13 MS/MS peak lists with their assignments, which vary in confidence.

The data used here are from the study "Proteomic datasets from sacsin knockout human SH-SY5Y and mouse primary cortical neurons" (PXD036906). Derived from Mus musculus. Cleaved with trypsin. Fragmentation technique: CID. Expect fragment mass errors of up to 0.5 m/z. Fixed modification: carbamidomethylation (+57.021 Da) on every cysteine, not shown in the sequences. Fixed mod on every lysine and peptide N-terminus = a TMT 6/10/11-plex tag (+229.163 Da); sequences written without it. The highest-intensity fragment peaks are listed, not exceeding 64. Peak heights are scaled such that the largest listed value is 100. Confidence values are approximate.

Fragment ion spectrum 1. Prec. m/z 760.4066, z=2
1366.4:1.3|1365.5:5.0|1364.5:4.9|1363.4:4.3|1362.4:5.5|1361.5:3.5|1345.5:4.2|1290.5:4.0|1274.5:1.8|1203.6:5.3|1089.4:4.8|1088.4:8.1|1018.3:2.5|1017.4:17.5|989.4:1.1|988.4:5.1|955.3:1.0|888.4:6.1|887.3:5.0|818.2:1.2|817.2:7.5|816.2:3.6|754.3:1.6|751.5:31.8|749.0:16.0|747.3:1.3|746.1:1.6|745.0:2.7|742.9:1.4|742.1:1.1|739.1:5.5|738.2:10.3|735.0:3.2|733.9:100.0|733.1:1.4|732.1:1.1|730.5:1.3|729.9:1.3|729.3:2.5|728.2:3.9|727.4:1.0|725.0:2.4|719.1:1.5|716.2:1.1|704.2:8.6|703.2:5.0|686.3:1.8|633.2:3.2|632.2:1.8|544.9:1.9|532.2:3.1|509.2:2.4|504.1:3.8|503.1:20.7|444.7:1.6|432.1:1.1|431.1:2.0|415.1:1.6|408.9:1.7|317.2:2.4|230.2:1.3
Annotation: no ion series assigned
Sequence: no reliable match

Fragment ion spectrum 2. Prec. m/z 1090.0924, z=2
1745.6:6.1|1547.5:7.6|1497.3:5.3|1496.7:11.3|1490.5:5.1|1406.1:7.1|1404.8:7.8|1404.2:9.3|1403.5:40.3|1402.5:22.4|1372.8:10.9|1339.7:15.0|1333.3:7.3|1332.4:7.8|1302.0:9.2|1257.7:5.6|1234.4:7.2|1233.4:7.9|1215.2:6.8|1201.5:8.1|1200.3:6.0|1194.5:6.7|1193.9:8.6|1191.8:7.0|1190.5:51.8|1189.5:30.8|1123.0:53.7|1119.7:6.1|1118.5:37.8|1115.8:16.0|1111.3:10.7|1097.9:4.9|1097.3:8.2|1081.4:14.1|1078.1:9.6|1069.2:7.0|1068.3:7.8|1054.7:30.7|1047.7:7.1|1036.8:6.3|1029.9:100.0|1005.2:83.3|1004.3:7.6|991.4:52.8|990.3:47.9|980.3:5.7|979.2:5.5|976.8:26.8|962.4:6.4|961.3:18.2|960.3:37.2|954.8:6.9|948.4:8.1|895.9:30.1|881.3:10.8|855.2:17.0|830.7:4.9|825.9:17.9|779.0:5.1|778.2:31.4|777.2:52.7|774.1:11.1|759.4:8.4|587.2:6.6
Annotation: no ion series assigned
Sequence: unknown

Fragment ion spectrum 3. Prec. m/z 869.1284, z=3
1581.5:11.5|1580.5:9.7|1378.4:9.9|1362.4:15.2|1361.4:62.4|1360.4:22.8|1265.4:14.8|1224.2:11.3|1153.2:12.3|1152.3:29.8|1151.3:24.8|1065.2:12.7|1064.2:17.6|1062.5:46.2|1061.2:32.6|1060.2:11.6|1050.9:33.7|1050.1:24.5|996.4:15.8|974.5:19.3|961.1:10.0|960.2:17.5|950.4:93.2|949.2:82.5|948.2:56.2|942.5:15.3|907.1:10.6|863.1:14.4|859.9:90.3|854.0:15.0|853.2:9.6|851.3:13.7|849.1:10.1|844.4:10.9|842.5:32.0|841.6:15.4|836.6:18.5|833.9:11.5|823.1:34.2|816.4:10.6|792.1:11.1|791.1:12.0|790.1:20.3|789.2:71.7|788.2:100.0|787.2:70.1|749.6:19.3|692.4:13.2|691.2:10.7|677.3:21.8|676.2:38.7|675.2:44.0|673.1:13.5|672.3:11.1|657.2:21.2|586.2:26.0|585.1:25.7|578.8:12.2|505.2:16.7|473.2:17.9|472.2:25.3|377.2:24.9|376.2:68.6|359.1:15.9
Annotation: no ion series assigned
Sequence: not identified

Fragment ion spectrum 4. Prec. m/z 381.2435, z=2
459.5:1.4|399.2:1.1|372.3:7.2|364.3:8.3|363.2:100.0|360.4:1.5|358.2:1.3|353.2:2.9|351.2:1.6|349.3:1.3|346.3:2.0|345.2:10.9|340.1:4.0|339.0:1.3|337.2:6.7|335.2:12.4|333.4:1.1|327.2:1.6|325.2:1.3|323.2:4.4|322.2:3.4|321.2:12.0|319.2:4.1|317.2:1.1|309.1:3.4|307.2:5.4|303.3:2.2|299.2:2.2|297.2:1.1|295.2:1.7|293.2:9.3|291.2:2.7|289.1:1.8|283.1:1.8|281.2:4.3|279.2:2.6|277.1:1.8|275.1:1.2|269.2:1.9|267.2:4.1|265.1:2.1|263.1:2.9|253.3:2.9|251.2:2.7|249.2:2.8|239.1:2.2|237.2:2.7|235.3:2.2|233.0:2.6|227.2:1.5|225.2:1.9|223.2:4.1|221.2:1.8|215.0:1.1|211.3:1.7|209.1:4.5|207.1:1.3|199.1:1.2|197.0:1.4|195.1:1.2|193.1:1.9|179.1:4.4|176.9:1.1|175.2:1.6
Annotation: no ion series assigned
Sequence: unassigned

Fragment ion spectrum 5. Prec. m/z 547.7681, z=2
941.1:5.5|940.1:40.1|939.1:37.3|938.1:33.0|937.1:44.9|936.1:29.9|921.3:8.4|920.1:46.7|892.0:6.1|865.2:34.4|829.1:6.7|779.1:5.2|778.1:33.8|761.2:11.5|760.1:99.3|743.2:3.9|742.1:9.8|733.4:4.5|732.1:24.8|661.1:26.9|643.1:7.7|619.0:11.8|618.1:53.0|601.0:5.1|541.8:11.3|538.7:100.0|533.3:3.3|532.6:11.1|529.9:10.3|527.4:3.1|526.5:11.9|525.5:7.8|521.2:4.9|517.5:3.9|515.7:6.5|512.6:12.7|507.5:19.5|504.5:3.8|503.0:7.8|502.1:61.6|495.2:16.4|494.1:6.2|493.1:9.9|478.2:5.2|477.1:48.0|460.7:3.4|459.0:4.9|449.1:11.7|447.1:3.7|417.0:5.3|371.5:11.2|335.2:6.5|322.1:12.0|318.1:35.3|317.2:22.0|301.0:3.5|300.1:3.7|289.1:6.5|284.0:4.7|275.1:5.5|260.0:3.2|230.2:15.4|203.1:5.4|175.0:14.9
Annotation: {"175.0": "y(1)", "289.1": "a(1)", "317.2": "b(1)", "417.0": "y(3)-NH3", "449.1": "a(2)", "459.0": "b(2)-H2O", "477.1": "b(2)", "478.2": "b(2) iso1", "521.2": "y(4)", "538.7": "p-H2O^2", "618.1": "y(5)", "619.0": "y(5) iso1", "643.1": "b(4)-H2O", "661.1": "b(4)", "742.1": "b(5)-H2O", "743.2": "b(5)-H2O iso1", "760.1": "b(5)", "761.2": "b(5) iso1", "778.1": "y(6)", "779.1": "y(6) iso1", "920.1": "b(6)", "921.3": "b(6) iso1"}
Sequence: SCPSVCR [85%]
Precursor mass error: +0.5 ppm; Taxon: Mus musculus; Stretches of unproven order: none

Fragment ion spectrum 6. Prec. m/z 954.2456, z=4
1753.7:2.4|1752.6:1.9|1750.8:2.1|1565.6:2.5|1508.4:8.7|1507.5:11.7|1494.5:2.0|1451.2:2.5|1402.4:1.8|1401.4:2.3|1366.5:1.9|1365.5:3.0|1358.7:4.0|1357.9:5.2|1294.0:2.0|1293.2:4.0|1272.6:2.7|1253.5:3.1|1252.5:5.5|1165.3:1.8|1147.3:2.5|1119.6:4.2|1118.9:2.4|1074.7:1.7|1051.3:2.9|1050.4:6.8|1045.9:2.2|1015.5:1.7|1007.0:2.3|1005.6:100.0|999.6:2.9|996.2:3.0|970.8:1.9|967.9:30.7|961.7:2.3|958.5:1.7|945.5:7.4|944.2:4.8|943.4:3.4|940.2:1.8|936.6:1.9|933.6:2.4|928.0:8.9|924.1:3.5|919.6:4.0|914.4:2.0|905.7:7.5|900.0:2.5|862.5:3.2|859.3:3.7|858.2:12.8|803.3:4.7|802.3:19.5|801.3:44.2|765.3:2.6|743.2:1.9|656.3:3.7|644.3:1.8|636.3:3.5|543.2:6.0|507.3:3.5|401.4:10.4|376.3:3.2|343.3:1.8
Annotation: no ion series assigned
Sequence: unidentified

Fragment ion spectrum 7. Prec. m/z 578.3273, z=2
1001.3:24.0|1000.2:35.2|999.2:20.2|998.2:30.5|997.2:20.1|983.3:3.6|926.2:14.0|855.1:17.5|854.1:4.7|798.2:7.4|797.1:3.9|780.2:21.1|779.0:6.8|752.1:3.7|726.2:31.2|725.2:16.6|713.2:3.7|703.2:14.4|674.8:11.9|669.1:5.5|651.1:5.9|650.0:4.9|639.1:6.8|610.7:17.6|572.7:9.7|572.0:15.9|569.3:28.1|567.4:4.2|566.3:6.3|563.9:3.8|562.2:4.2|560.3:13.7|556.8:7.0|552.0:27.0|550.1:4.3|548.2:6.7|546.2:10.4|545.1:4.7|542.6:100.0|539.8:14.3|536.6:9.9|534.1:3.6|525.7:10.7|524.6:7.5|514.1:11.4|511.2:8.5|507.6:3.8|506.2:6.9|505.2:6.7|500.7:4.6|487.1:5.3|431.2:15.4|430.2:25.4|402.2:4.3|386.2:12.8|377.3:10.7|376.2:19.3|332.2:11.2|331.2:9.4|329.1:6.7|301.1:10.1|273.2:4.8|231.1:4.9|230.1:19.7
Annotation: no ion series assigned
Sequence: unidentified

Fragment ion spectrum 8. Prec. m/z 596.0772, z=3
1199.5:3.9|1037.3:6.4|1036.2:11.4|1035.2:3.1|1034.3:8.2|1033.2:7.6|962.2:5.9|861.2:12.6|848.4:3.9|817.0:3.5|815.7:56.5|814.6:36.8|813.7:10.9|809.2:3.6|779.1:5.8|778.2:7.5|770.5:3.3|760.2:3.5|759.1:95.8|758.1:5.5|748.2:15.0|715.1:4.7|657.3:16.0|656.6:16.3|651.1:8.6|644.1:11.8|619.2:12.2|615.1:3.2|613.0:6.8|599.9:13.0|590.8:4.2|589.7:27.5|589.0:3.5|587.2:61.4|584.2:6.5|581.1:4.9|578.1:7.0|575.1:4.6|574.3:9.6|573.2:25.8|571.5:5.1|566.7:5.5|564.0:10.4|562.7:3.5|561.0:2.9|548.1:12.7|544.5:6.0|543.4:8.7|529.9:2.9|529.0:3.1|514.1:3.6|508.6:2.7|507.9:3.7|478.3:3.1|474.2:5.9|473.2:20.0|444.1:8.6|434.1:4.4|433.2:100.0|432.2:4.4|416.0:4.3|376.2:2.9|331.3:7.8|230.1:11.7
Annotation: no ion series assigned
Sequence: not identified

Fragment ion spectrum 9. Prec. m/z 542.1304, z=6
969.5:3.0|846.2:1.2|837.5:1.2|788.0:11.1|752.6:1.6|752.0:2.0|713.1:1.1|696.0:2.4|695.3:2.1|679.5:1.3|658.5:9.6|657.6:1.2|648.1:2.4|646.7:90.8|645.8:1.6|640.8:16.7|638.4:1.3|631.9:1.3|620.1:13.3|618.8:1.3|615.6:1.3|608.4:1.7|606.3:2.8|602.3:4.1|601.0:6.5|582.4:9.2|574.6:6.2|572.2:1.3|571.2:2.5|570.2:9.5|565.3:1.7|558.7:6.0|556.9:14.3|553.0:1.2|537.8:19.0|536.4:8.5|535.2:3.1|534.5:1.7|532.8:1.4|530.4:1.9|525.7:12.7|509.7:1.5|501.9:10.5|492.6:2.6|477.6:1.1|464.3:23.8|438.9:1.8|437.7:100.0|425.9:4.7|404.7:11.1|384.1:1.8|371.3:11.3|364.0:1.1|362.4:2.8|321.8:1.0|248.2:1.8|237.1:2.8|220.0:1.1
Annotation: no ion series assigned
Sequence: no reliable match

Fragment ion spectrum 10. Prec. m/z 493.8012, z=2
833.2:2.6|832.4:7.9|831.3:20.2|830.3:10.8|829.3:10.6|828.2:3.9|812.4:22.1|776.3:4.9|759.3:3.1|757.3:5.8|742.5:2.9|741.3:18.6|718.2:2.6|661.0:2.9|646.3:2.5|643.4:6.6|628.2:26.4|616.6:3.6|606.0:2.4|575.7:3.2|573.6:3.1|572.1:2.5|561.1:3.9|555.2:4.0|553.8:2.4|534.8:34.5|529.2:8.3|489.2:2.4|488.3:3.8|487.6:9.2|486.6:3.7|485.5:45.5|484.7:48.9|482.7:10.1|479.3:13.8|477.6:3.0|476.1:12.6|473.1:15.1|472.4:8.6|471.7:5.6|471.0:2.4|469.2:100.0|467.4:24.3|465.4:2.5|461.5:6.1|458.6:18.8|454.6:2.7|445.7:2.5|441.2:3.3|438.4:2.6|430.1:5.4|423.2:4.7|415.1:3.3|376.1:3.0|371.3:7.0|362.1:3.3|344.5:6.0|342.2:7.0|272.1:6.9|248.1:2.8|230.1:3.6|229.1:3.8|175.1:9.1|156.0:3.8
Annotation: {"175.1": "y(1)", "415.1": "b(2)", "441.2": "y(4)-NH3", "484.7": "p-H2O^2", "529.2": "b(3)", "628.2": "b(4)", "741.3": "b(5)", "742.5": "b(5) iso1", "812.4": "b(6)"}
Sequence: ANNVLAR [50%]

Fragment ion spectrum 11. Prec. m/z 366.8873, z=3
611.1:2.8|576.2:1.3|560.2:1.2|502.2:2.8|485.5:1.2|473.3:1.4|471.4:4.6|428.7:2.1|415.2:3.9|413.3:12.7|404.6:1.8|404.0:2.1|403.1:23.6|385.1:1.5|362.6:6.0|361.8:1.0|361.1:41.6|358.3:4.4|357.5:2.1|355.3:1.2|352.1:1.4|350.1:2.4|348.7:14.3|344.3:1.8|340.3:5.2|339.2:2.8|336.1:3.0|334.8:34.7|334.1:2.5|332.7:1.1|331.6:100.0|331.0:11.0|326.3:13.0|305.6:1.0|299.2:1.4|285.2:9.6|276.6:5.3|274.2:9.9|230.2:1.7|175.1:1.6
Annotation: no ion series assigned
Sequence: no peptide assigned

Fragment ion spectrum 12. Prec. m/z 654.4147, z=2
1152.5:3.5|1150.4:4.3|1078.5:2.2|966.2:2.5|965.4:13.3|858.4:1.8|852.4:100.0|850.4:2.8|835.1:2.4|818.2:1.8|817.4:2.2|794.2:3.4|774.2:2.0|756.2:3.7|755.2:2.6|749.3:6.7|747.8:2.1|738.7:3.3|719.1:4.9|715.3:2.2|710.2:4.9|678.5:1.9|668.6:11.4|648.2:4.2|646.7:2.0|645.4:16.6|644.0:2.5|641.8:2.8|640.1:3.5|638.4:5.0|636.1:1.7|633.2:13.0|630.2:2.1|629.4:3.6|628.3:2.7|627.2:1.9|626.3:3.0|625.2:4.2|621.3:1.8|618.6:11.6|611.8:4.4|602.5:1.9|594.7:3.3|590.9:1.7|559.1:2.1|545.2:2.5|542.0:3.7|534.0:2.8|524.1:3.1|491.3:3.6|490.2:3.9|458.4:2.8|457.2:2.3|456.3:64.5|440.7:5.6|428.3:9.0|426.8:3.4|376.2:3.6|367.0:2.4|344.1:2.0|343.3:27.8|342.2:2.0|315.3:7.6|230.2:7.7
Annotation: no ion series assigned
Sequence: unidentified

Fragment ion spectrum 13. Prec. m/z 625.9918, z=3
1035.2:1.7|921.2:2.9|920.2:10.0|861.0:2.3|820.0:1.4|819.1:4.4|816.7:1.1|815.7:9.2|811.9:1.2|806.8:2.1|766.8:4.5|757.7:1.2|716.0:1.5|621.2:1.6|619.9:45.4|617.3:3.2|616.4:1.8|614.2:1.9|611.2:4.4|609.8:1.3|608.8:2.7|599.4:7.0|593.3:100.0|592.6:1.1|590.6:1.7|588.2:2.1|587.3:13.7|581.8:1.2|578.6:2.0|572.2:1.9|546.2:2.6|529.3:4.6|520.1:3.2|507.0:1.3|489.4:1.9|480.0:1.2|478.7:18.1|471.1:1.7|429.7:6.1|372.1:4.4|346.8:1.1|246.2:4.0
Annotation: {"246.2": "y(2)", "372.1": "b(3)-H3PO4^2", "429.7": "b(4)-H3PO4^2", "478.7": "b(4)^2", "593.3": "p-H3PO4^3", "619.9": "p-H2O^3", "766.8": "b(10)-H3PO4^2", "806.8": "b(10)-H2O^2", "815.7": "b(10)^2", "819.1": "y(7)", "820.0": "y(7) iso1", "920.2": "y(8)", "921.2": "y(8) iso1"}
Sequence: SKS(+79.97)DTPYLAEAR [40%]; or S(+79.97)KSDTPYLAEAR [25%]